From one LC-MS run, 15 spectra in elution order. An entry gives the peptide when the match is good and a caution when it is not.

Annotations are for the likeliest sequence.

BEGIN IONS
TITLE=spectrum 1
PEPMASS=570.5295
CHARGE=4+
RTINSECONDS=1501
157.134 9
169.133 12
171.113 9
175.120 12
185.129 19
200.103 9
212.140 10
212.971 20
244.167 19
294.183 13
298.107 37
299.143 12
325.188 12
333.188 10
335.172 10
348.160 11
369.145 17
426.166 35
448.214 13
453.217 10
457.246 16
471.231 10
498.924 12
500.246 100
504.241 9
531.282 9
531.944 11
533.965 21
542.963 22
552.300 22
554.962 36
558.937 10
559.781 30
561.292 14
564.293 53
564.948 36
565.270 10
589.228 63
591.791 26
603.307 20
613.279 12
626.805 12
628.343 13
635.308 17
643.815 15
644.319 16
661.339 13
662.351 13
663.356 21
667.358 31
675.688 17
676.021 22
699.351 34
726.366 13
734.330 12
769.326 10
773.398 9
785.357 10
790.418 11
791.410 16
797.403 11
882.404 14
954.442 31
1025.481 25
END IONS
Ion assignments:
- 298.107: y2
- 369.145: y3
- 426.166: y4
- 589.228: y5
- 785.357: y7
- 882.404: y8
- 699.351: b6
- 591.791: b10^2+
- 635.308: b11^2+
- 498.924: b13^3+
- 531.282: b14^3+
- 564.293: b15^3+
- 661.339: b18^3+
- 175.120: b3-H2O^2+
- 294.183: int. PPV
- 457.246: int. PPVY
Putative peptide: RPLGQM(+15.99)RPDDSKPPVYGAC(+47.98)K
Confidence: good
Chemical formula: C95H155N29O32S2
Theoretical neutral mass: 2278.0834 Da
Share of listed intensity explained: 31%
Bonds covered: 10 of 19
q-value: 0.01

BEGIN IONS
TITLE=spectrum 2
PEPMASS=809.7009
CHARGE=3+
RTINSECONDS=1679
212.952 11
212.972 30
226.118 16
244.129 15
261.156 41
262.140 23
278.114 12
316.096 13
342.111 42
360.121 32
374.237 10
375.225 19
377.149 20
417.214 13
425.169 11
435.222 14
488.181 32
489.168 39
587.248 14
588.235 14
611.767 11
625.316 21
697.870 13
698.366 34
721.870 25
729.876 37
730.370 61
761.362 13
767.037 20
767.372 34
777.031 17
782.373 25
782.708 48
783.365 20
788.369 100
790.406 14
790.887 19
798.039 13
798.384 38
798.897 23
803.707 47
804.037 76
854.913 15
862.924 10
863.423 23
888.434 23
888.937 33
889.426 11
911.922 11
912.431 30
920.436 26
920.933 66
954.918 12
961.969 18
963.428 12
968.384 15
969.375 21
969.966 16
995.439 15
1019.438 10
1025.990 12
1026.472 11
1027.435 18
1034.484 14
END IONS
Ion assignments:
- 261.156: y2
- 374.237: y3
- 863.423: y7
- 721.870: y12^2+
- 790.406: y13^2+
- 854.913: y14^2+
- 912.431: y15^2+
- 969.966: y16^2+
- 963.428: b16^2+
- 1027.435: b17^2+
- 244.129: y2-NH3
- 803.707: parent-H2O^3+
- 804.037: parent-NH3^3+
Putative peptide: QTMQDDEHPRPQTTMEQLNK
Confidence: tentative

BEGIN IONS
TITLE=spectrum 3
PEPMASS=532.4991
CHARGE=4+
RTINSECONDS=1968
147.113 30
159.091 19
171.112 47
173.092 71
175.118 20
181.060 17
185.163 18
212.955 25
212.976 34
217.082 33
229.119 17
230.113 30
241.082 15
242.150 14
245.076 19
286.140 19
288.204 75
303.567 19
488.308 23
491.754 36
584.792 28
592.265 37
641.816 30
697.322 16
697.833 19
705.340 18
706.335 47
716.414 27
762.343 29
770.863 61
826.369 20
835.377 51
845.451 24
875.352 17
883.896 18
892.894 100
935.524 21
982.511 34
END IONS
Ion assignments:
- 175.118: y1
- 288.204: y2
- 716.414: y6
- 845.451: y7
- 982.511: y8
- 491.754: y8^2+
- 584.792: y9^2+
- 641.816: y10^2+
- 706.335: y11^2+
- 770.863: y12^2+
- 835.377: y13^2+
- 892.894: y14^2+
- 173.092: b2
- 230.113: b3
- 697.322: y11-H2O^2+
- 697.833: y11-NH3^2+
- 762.343: y12-NH3^2+
- 826.369: y13-H2O^2+
- 883.896: y14-H2O^2+
- 171.112: int. GI
- 217.082: int. DE-CO
- 229.119: int. ID
- 242.150: int. AGI
- 245.076: int. DE
- 286.140: int. GID
- 159.091: Imm-W
Putative peptide: TAGIDEQ(+0.98)ENWHEGKENIR
Confidence: good
Chemical formula: C89H135N27O34
Theoretical neutral mass: 2125.9665 Da
Share of listed intensity explained: 77%
Bonds covered: 13 of 17
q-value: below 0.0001
Protein's organism: Bos taurus

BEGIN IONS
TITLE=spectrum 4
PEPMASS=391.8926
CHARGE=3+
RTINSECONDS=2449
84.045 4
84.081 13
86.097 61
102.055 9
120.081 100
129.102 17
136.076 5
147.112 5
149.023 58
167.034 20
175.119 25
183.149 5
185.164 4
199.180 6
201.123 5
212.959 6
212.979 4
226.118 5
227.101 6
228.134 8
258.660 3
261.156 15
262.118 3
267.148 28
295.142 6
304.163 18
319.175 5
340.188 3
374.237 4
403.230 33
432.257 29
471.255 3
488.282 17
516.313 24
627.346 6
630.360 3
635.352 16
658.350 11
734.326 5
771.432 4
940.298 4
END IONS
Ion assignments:
- 175.119: y1
- 304.163: y2
- 403.230: y3
- 516.313: y4
- 258.660: y4^2+
- 319.175: b2
- 432.257: b3
- 658.350: b5
- 771.432: b6
- 627.346: y5-H2O
- 630.360: a5
- 340.188: int. LPE
- 84.045: Imm-E-H2O
- 84.081: Imm-K-NH3
- 86.097: Imm-L/I
- 102.055: Imm-E
Putative peptide: KW(+3.99)LPELVER
Confidence: good
Chemical formula: C54H88N14O15
Theoretical neutral mass: 1172.6554 Da
Share of listed intensity explained: 41%
Bonds covered: 6 of 8
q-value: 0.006
Protein's organism: Bos taurus

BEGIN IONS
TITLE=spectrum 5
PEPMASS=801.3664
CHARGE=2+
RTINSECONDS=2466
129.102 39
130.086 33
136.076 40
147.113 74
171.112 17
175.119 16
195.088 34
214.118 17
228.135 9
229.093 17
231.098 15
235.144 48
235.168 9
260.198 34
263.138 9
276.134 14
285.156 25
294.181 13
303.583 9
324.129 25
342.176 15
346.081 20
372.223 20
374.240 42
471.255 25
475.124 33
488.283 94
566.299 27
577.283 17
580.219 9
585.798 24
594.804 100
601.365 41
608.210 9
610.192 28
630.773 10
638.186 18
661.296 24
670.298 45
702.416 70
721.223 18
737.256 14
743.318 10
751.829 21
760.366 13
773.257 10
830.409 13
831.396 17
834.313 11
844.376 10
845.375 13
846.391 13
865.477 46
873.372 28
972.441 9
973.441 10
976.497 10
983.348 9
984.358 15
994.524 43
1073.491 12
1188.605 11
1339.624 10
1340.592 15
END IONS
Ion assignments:
- 147.113: y1
- 260.198: y2
- 374.240: y3
- 488.283: y4
- 601.365: y5
- 702.416: y6
- 865.477: y7
- 994.524: y8
- 566.299: y9^2+
- 1188.605: y10
- 594.804: y10^2+
- 670.298: y11^2+
- 751.829: y12^2+
- 263.138: b2
- 608.210: b5
- 737.256: b6
- 129.102: y1-H2O
- 130.086: y1-NH3
- 471.255: y4-NH3
- 976.497: y8-H2O
- 585.798: y10-H2O^2+
- 661.296: y11-H2O^2+
- 743.318: y12-NH3^2+
- 983.348: b8-H2O
- 235.144: a2
- 580.219: a5
- 195.088: int. GH
- 228.135: int. IN
- 229.093: int. NN
- 324.129: int. GHE
- 342.176: int. INN
- 346.081: int. C(+47.98)GH
- 475.124: int. C(+47.98)GHE
- 136.076: Imm-Y
Putative peptide: VYC(+47.98)GHEYTINNLK
Confidence: good
Chemical formula: C69H104N18O24S
Theoretical neutral mass: 1600.7192 Da
Share of listed intensity explained: 71%
Bonds covered: 12 of 12
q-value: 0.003
Protein's organism: Bos taurus

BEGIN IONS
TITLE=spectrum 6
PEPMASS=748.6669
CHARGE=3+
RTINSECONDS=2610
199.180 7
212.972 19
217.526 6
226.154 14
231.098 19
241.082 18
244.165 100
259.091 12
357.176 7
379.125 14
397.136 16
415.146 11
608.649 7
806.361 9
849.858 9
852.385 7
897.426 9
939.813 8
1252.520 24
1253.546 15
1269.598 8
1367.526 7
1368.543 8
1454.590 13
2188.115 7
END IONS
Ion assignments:
- 244.165: y2
- 897.426: y8
- 1269.598: y12
- 259.091: b2
- 226.154: y2-H2O
- 241.082: b2-H2O
- 415.146: b4-H2O
- 231.098: a2
Putative peptide: EESSLSDPESDAVC(+71.04)GHGLDPK picked at isotope +1
Confidence: tentative

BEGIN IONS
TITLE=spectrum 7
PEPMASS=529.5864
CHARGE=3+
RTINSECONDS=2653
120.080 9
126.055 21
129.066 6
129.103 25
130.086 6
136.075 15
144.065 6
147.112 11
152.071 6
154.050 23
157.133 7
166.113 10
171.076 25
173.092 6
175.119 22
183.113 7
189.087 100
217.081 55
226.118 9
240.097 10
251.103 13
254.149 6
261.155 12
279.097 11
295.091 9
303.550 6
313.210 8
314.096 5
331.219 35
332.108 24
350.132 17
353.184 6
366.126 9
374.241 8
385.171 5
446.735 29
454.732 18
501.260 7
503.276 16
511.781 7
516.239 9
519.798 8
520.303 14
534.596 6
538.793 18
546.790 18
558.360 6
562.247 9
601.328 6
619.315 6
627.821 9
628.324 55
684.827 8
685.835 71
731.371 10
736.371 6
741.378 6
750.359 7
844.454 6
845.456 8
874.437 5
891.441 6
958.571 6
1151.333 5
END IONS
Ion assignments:
- 175.119: y1
- 331.219: y2
- 166.113: y2^2+
- 454.732: y7^2+
- 546.790: y9^2+
- 628.324: y10^2+
- 685.835: y11^2+
- 750.359: y12^2+
- 217.081: b2
- 332.108: b3
- 313.210: y2-H2O
- 619.315: y10-H2O^2+
- 314.096: b3-H2O
- 189.087: a2
- 251.103: int. SY
- 279.097: int. DY
- 350.132: int. DYA
- 136.075: Imm-Y
Putative peptide: SEDYALP(+15.99)SYVDRR
Confidence: tentative

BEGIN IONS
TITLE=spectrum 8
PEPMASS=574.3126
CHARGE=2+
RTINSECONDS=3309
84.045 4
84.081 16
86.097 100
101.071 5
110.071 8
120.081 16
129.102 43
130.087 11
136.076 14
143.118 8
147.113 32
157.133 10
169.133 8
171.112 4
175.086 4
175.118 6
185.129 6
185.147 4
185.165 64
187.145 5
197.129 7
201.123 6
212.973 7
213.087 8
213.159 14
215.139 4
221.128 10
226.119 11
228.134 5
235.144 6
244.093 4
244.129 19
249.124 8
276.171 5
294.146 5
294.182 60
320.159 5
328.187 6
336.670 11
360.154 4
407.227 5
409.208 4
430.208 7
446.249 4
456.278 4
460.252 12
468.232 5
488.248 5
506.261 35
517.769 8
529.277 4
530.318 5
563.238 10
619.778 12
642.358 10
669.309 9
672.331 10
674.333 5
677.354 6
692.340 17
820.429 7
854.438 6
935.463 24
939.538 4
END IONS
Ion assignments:
- 147.113: y1
- 294.182: y2
- 409.208: y3
- 506.261: y4
- 692.340: y5
- 820.429: y6
- 935.463: y7
- 468.232: y7^2+
- 517.769: y8^2+
- 213.159: b2
- 328.187: b3
- 456.278: b4
- 642.358: b5
- 854.438: b7
- 129.102: y1-H2O
- 130.087: y1-NH3
- 276.171: y2-H2O
- 488.248: y4-H2O
- 674.333: y5-H2O
- 185.165: a2
- 213.087: int. PD
- 244.129: int. DK
- 360.154: int. PDF
- 430.208: int. DKW
- 529.277: int. VDKW
- 84.081: Imm-K-NH3
- 86.097: Imm-L/I
- 120.081: Imm-F
Putative peptide: LVDKWPDFK
Confidence: firm
Chemical formula: C56H82N12O14
Theoretical neutral mass: 1146.6073 Da
Share of listed intensity explained: 68%
Bonds covered: 8 of 8
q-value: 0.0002

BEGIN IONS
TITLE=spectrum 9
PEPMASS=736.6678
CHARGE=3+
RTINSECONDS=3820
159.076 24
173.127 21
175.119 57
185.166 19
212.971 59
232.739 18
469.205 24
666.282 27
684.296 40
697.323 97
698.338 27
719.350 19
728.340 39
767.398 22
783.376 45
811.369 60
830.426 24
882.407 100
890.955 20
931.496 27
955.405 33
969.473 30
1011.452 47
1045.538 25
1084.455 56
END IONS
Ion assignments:
- 175.119: y1
- 697.323: y5
- 811.369: y6
- 882.407: y7
- 1011.452: y8
- 469.205: b6
- 684.296: b9
- 783.376: b10
- 955.405: b12
- 1084.455: b13
- 666.282: b9-H2O
- 159.076: int. SA
Putative peptide: PAGGADGSAVGDELEANPFYDR
Confidence: good
Chemical formula: C94H138N26O36
Theoretical neutral mass: 2206.9767 Da
Share of listed intensity explained: 64%
Bonds covered: 10 of 21
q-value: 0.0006
Protein's organism: Bos taurus

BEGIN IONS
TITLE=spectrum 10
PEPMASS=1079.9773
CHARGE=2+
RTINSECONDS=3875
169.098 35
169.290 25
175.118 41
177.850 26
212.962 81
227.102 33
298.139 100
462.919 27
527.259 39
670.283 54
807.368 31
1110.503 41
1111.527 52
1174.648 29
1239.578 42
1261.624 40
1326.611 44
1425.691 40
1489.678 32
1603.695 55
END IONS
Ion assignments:
- 175.118: y1
- 1111.527: y9
- 1239.578: y10
- 1326.611: y11
- 1489.678: y12
- 169.098: b2
- 298.139: b3
- 670.283: b6
- 227.102: int. PE
Putative peptide: APEAWDYSQGFVN(+0.98)EEM(+15.99)IR
Confidence: speculative
Runners-up: APEAWDYSQ(+0.98)GFVNEEM(+15.99)IR [speculative]
The fragments leave the site open.

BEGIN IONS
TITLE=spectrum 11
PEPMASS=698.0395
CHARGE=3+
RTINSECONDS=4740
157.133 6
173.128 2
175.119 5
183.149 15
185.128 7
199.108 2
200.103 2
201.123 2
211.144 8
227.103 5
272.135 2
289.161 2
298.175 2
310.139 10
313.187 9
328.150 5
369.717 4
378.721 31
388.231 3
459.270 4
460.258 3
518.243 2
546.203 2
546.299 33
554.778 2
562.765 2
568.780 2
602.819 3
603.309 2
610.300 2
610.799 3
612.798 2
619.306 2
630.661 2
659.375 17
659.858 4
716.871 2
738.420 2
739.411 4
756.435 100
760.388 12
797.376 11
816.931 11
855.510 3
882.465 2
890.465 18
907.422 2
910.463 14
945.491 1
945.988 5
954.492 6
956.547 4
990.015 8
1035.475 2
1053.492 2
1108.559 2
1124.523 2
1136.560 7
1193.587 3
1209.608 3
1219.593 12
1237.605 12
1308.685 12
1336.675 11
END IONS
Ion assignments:
- 175.119: y1
- 289.161: y2
- 388.231: y3
- 459.270: y4
- 546.299: y5
- 756.435: y7
- 378.721: y7^2+
- 855.510: y8
- 956.547: y9
- 716.871: y13^2+
- 760.388: y14^2+
- 816.931: y15^2+
- 890.465: y16^2+
- 954.492: y17^2+
- 990.015: y18^2+
- 185.128: b2
- 313.187: b3
- 460.258: b4
- 797.376: b7
- 910.463: b8
- 1136.560: b10
- 1237.605: b11
- 1336.675: b12
- 272.135: y2-NH3
- 738.420: y7-H2O
- 739.411: y7-NH3
- 369.717: y7-H2O^2+
- 945.491: y17-H2O^2+
- 945.988: y17-NH3^2+
- 1219.593: b11-H2O
- 157.133: a2
- 882.465: a8
- 1108.559: a10
- 1209.608: a11
- 1308.685: a12
- 173.128: int. LS-CO
- 183.149: int. IP-CO
- 199.108: int. PE-CO
- 200.103: int. AQ
- 201.123: int. LS
- 211.144: int. IP
- 227.103: int. PE
- 298.175: int. TVP
- 310.139: int. PET-H2O
- 328.150: int. PET
Putative peptide: IAQFLSDIPETVPLSAVNR and a sodium ion in place of a proton (+21.982 Da), position not fixed by the fragments
Confidence: good
Protein's organism: Bos taurus

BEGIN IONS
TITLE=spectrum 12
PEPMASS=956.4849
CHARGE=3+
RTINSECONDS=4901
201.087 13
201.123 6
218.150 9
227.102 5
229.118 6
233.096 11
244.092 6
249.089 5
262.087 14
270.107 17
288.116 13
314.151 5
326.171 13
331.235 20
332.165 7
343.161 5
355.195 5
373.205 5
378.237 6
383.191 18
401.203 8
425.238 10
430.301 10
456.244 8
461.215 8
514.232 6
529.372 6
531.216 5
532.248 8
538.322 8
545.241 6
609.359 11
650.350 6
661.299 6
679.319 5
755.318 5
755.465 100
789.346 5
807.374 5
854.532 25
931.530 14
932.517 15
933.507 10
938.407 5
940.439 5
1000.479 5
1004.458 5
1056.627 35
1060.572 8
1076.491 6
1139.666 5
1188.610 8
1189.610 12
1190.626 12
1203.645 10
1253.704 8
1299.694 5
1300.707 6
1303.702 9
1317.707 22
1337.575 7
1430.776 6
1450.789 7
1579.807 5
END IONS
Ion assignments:
- 218.150: y2
- 331.235: y3
- 430.301: y4
- 529.372: y5
- 755.465: y7
- 378.237: y7^2+
- 854.532: y8
- 1056.627: y10
- 1203.645: y11
- 1317.707: y12
- 1430.776: y13
- 201.087: b2
- 288.116: b3
- 401.203: b4
- 532.248: b5
- 679.319: b6
- 807.374: b7
- 1337.575: b12
- 201.123: y2-NH3
- 1139.666: y11-CH4SO
- 1253.704: y12-CH4SO
- 1299.694: y12-H2O
- 650.350: y12-H2O^2+
- 270.107: b3-H2O
- 383.191: b4-H2O
- 514.232: b5-H2O
- 661.299: b6-H2O
- 789.346: b7-H2O
- 1076.491: b9-H2O
- 373.205: a4
- 227.102: int. PE
- 229.118: int. EV
- 244.092: int. GAD
- 249.089: int. M(+15.99)T
- 262.087: int. NM(+15.99)
- 314.151: int. SIM-H2O
- 326.171: int. VPE
- 332.165: int. SIM
- 343.161: int. GADV
- 425.238: int. VPEV
- 538.322: int. PEVVL
- 609.359: int. PEVVLA
- 1300.707: y12-H2O isotope
Putative peptide: AESIMFQTWGADVINM(+15.99)TTVPEVVLAK picked at isotope +1
Confidence: firm
Chemical formula: C128H204N30O40S2
Theoretical neutral mass: 2865.4293 Da
Share of listed intensity explained: 75%
Bonds covered: 17 of 25
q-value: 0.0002
Protein's organism: Bos taurus

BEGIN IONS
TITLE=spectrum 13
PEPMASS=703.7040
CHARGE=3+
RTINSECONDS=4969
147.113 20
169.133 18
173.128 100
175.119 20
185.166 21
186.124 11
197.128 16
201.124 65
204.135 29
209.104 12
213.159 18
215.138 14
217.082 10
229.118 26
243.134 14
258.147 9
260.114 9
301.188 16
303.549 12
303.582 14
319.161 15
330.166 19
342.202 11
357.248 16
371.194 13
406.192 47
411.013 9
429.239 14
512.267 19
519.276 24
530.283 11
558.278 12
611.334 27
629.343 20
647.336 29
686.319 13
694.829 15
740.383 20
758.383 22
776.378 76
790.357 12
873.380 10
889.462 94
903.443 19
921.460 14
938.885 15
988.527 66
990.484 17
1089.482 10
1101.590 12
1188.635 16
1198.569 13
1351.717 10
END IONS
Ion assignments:
- 147.113: y1
- 204.135: y2
- 319.161: y3
- 406.192: y4
- 519.276: y5
- 647.336: y6
- 776.378: y7
- 889.462: y8
- 988.527: y9
- 1188.635: y11
- 1351.717: y12
- 201.124: b2
- 530.283: b5
- 629.343: b6
- 758.383: b7
- 921.460: b8
- 186.124: y2-H2O
- 512.267: b5-H2O
- 611.334: b6-H2O
- 740.383: b7-H2O
- 903.443: b8-H2O
- 990.484: b9-H2O
- 173.128: a2
- 185.166: int. LV-CO
- 213.159: int. LV
- 215.138: int. IE-CO
- 217.082: int. TD
- 229.118: int. DL
- 243.134: int. IE
- 330.166: int. TDL
- 342.202: int. LVE
- 371.194: int. IEQ
Putative peptide: TVTDLVEYSIVIEQLSDGK
Confidence: firm
Chemical formula: C93H153N21O34
Theoretical neutral mass: 2108.0889 Da
Share of listed intensity explained: 77%
Bonds covered: 14 of 18
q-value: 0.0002
Protein's organism: Bos taurus

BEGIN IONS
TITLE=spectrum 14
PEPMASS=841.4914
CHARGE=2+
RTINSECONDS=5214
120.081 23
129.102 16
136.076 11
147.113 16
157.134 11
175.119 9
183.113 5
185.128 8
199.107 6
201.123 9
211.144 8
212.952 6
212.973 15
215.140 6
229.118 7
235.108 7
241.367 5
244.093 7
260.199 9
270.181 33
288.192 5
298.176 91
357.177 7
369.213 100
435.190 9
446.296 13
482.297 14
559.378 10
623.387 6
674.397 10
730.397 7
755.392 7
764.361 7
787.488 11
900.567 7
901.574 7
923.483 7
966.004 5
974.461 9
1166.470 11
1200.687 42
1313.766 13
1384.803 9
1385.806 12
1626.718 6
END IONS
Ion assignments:
- 147.113: y1
- 260.199: y2
- 446.296: y4
- 559.378: y5
- 787.488: y7
- 900.567: y8
- 1200.687: y11
- 1313.766: y12
- 1384.803: y13
- 199.107: b2
- 298.176: b3
- 369.213: b4
- 482.297: b5
- 129.102: y1-H2O
- 270.181: a3
- 157.134: int. AI-CO
- 183.113: int. LS-H2O
- 185.128: int. AI
- 201.123: int. LS
- 229.118: int. LD
- 244.093: int. DQ
- 357.177: int. DQI
- 901.574: y8 isotope
- 1385.806: y13 isotope
Putative peptide: (+27.99)-IGVAIGDQILDLSVIK
Confidence: good
Chemical formula: C76H132N18O24
Theoretical neutral mass: 1680.9662 Da
Share of listed intensity explained: 72%
Bonds covered: 10 of 15
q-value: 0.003
Protein's organism: Bos taurus

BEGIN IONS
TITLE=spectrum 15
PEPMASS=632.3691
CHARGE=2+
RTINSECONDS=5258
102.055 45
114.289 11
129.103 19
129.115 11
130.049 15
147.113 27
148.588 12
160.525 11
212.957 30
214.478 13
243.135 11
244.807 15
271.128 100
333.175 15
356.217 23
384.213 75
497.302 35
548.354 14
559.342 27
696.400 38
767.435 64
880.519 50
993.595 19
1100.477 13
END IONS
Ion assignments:
- 147.113: y1
- 333.175: y3
- 559.342: y5
- 696.400: y6
- 767.435: y7
- 880.519: y8
- 993.595: y9
- 271.128: b2
- 384.213: b3
- 497.302: b4
- 129.103: y1-H2O
- 243.135: a2
- 356.217: a3
- 102.055: Imm-E
Putative peptide: (+27.99)-LELLAHLLGEK
Confidence: good
Chemical formula: C58H98N14O17
Theoretical neutral mass: 1262.7234 Da
Share of listed intensity explained: 79%
Bonds covered: 7 of 10
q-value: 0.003
Protein's organism: Bos taurus

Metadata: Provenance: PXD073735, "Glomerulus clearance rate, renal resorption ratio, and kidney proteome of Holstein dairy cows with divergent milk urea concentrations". Species: Bos taurus. Sample details: strain: German Holstein; material: kidney cortex and medulla; medium: total mixed ration, 15% crude protein. Protein cleavage by trypsin. Note that the instrument was Q Exactive HF.